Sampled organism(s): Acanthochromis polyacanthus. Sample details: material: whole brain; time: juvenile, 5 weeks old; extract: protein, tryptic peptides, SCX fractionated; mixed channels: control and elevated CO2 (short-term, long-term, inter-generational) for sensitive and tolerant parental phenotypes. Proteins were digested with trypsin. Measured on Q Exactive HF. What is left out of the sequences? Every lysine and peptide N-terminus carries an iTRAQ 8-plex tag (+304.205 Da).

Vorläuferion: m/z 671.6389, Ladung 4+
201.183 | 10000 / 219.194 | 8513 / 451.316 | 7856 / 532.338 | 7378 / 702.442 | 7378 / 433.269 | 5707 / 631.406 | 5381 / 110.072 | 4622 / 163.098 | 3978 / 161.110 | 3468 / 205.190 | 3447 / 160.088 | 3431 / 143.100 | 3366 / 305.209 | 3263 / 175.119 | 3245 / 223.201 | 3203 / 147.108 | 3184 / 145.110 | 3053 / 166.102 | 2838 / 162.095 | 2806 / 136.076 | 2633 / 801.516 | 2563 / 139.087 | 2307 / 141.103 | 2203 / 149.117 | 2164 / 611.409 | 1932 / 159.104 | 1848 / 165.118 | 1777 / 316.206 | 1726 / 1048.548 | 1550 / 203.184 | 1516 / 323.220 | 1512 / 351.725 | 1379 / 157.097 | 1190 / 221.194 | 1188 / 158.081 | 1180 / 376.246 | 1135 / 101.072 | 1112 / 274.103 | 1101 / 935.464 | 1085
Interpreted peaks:
451.32: y1 +K
611.41: y6 2+
433.27: b1 +Q
532.34: b2 +V
631.41: b3 +V
702.44: b4 +A
801.52: b5 +V
274.10: int(TGD)
101.07: imm. Q
305.21: intact tag
Proposed peptide: QVVAVTGDGTN[Deamidated]DGPALKK
P(correct): 0.65
Not ruled out: QVVAVTGDGTNDGPALKK as its M+1 isotope, probability 0.10